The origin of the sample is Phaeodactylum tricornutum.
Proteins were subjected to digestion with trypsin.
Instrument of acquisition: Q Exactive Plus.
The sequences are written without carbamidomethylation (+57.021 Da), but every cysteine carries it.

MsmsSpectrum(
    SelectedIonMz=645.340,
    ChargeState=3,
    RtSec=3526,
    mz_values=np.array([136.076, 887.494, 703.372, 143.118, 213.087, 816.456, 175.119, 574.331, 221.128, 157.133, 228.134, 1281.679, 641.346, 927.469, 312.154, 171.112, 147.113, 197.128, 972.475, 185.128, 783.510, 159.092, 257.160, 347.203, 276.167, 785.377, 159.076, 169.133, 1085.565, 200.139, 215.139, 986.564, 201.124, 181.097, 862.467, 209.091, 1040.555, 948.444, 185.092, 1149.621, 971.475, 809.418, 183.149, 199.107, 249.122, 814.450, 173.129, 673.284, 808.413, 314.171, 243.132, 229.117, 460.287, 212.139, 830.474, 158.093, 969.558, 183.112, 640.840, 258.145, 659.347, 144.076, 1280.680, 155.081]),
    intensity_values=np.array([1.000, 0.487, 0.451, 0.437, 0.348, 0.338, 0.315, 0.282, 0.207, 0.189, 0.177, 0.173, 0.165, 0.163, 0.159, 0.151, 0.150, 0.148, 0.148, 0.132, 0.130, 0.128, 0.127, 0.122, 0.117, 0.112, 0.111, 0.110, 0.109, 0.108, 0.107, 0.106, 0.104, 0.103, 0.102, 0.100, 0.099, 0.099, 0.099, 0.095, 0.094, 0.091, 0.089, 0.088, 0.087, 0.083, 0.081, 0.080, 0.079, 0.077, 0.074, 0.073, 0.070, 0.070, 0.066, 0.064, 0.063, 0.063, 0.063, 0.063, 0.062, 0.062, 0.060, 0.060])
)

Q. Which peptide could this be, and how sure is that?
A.
1. AVGATANAEYVAIENLATR | confident

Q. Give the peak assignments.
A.
  136.076 imm(Y)
  887.494 y8
  703.372 y6
  143.118 a2
  816.456 y7
  175.119 y1
  574.331 y5
  157.133 internal AI-CO
  228.134 b3
  171.112 b2
  185.128 internal AI
  347.203 y3
  276.167 y2
  785.377 b9
  200.139 a3
  215.139 internal IE-CO
  986.564 y9
  948.444 b10
  1149.621 y10
  809.418 y15-H2O²⁺
  314.171 internal AIE
  243.132 internal IE
  460.287 y4
  158.093 y1-NH3

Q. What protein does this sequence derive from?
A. GMP synthase [glutamine-hydrolyzing] (PHATRDRAFT_27735, B7G0I5), residues 165 to 183.

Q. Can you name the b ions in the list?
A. b2, b3, b9 and b10.